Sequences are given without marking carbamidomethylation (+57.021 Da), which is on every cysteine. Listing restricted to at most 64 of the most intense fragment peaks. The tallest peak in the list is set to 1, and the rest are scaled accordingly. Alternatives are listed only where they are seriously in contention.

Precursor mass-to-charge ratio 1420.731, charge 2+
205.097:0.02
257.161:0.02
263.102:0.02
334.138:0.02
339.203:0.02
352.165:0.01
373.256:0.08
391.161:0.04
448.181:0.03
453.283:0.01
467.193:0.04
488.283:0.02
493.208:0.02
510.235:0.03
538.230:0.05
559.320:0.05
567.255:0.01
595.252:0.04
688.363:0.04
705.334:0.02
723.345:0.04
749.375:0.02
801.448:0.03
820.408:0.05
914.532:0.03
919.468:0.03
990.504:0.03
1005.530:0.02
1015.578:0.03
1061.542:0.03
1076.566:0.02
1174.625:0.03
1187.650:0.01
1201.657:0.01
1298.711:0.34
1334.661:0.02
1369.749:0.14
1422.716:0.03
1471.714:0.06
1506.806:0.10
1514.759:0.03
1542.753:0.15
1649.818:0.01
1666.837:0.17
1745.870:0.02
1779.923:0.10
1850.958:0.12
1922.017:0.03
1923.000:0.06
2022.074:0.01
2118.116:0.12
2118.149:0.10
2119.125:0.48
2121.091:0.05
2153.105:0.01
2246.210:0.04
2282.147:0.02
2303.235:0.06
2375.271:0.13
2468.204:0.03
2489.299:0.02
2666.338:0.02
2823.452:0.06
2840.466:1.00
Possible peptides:
- GFFDAGKPVAAICHAPWTLIEADVVR	99%
Mods: only the fixed ones; Formula: C131H198N34O35S; Monoisotopic mass: 2839.4480 Da; Share of listed intensity explained: 75%; Backbone bonds with an ion: 22 of 25; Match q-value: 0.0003; Protein's organism: Streptomyces rimosus; Measured neutral mass: 2839.447 Da; Residues whose order the peaks leave open: G1-F2, P8-V9
Fragment annotation: y3 373.26 | y4 488.28 | y5 559.32 | y6 688.36 | y7 801.45 | y8 914.53 | y9 1015.58 | y10 1201.66 | y11 1298.71 | y12 1369.75 | y13 1506.81 | y14 1666.84 | y15 1779.92 | y16 1850.96 | y19 2118.12 | y20 2246.21 | y21 2303.24 | y22^2 1187.65 | y23 2489.30 | b2 205.10 | b3 352.17 | b4 467.19 | b5 538.23 | b6 595.25 | b7 723.35 | b9 919.47 | b10 990.50 | b11 1061.54 | b12 1174.63 | b13 1334.66 | b14 1471.71 | b15 1542.75 | b20 2153.11 | b21 2282.15 | b23 2468.20 | b25 2666.34 | y2-NH3 257.16 | y14-NH3 1649.82 | b7-H2O 705.33 | a5 510.24 | a6 567.26 | a15 1514.76 | precursor 2840.47 | int(FD) 263.10 | int(FDA) 334.14 | int(PVAA) 339.20 | int(FDAG) 391.16

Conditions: The origin of the sample is Streptomyces rimosus subsp. rimosus. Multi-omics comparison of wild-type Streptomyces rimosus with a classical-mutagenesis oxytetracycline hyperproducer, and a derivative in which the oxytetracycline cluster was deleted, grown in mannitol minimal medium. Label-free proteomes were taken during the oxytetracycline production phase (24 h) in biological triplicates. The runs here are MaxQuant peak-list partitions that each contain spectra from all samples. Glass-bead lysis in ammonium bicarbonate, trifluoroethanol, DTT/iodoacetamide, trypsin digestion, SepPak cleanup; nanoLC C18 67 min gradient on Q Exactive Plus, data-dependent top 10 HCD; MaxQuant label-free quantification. Experimental condition: material: cells. Proteins were proteolysed with trypsin. The peak lists were processed by MaxQuant, which moves fragments of known charge to their 1+ m/z.